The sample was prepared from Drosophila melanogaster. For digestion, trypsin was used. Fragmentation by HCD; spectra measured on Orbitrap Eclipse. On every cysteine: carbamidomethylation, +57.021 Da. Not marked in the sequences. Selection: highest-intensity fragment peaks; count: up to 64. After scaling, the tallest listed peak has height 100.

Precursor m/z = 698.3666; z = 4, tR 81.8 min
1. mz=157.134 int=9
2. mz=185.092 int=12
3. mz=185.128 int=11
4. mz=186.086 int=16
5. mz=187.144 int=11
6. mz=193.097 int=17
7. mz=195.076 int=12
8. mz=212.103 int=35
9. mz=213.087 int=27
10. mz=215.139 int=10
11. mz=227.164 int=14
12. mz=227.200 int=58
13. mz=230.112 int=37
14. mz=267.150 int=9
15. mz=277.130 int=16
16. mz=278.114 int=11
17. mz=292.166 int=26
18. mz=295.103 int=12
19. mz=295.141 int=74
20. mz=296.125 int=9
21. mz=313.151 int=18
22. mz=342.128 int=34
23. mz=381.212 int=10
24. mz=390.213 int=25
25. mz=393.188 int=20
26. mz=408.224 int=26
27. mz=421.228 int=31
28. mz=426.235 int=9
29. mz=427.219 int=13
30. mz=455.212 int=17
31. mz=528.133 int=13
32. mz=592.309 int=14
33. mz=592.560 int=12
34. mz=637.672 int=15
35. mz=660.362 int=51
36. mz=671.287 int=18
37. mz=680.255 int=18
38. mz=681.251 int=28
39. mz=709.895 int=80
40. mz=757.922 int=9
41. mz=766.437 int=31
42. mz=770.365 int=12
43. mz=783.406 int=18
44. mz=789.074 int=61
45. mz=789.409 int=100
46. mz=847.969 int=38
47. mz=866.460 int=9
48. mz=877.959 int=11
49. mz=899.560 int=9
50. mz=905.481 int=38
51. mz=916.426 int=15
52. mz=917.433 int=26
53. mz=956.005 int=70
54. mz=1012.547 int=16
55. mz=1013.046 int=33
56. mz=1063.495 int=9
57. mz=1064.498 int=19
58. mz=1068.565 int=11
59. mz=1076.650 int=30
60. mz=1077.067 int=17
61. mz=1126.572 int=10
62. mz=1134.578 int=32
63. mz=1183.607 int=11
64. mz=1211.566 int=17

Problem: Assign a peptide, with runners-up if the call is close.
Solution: NPTIPDELTDYIVGAYVELRREAR [firm]

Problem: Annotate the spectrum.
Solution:
789.409 y(20)(3+)+i
709.895 y(12)(2+)
295.141 b(3)-H2O
956.005 y(16)(2+)
789.074 y(20)(3+)
660.362 y(11)(2+)
847.969 y(14)(2+)
905.481 y(15)(2+)
212.103 b(2)
342.128 internal PDE
1013.046 y(17)(2+)+i
1134.578 y(19)(2+)
766.437 y(13)(2+)
213.087 internal PD
408.224 b(4)-H2O
313.151 b(3)
671.287 internal PDELTD
455.212 internal IPDE
1077.067 y(18)(2+)
1012.547 y(17)(2+)
637.672 y(16)(3+)
427.219 internal TIPD
185.092 internal PD-CO
195.076 b(2)-NH3
187.144 internal TI-CO
1068.565 y(18)-NH3(2+)
215.139 internal TI
296.125 b(3)-NH3
426.235 b(4)
757.922 y(13)-NH3(2+)

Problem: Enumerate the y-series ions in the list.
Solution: y11, y12, y13, y14, y15, y16, y17, y18, y19 and y20.